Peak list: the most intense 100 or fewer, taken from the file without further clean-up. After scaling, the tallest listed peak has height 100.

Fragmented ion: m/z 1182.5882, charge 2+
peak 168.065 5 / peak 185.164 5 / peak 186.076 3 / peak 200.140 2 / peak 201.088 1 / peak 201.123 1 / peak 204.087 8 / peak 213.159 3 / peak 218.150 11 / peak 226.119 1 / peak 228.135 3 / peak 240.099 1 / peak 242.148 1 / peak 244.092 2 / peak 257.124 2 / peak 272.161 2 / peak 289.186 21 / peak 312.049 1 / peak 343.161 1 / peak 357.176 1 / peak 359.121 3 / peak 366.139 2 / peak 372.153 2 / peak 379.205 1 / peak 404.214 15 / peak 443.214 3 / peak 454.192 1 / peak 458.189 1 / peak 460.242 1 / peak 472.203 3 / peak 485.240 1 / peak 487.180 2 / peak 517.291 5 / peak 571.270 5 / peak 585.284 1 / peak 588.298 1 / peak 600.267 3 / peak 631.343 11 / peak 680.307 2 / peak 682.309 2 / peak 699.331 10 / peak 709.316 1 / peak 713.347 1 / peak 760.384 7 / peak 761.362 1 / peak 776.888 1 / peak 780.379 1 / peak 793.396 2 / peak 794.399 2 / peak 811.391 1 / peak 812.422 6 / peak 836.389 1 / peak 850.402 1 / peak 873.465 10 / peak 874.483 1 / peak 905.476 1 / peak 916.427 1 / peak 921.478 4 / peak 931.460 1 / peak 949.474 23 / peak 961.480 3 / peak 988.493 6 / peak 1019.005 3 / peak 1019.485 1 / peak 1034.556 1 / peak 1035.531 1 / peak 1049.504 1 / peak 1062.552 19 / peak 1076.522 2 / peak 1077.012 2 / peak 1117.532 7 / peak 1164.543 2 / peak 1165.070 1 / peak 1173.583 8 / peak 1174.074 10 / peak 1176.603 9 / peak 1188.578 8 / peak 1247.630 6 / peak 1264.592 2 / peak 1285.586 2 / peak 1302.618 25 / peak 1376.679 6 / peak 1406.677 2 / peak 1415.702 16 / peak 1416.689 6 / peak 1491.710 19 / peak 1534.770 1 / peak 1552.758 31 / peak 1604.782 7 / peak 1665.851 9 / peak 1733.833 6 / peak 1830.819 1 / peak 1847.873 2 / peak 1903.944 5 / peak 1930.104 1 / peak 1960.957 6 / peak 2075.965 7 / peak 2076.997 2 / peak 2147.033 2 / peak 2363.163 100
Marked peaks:
185.164: a2
200.140: y2-18
201.088: internal AE
201.123: y2-17
213.159: b2
218.150: y2
228.135: internal LN
242.148: internal QL
244.092: internal DQ
257.124: internal QQ
272.161: y3-17
289.186: y3
343.161: internal NLD
357.176: internal IEN
359.121: internal DDQ
372.153: internal DQQ
379.205: internal QLH
404.214: y4
443.214: b4
458.189: internal VDDQ
472.203: internal DIEN
487.180: internal DDQQ
517.291: y5
571.270: b5
631.343: y6
682.309: b6-17
699.331: b6
760.384: y7
776.888: y14^2
794.399: b7-18
812.422: b7
873.465: y8
921.478: a8
931.460: b8-18
949.474: b8
961.480: y17^2
988.493: y9
1019.005: y18^2
1034.556: a9
1062.552: b9
1076.522: y19^2
1117.532: y10
1173.583: prec-18^2
1176.603: b10
1188.578: y11
1247.630: b11
1285.586: y12-17
1302.618: y12
1376.679: b12
1415.702: y13
1491.710: b13
1534.770: y14-18
1552.758: y14
1604.782: b14
1665.851: y15
1733.833: b15
1847.873: b16
1903.944: y17-18
1960.957: b17
2075.965: b18
2147.033: b19
Peptide candidates: {"LVDDQQLHLNAEDIENLDAAK": "firm"}
Mods: none
Calculated monoisotopic mass: 2363.1605 Da
Precursor error: +0.6 ppm
Explained intensity: 69%
Measured neutral mass: 2363.162 Da
Stretches of unproven order: L1-V2, A20-K21

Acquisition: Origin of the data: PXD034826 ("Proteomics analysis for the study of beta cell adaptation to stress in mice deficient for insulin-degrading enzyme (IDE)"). Organism(s): Mus musculus. Sample conditions: strain: NOD; material: pancreatic islets. Peptides were generated by digestion with trypsin. The experiment used timsTOF as its mass spectrometer. Processing: isotope clusters collapsed and converted to charge 1; other peaks left as measured.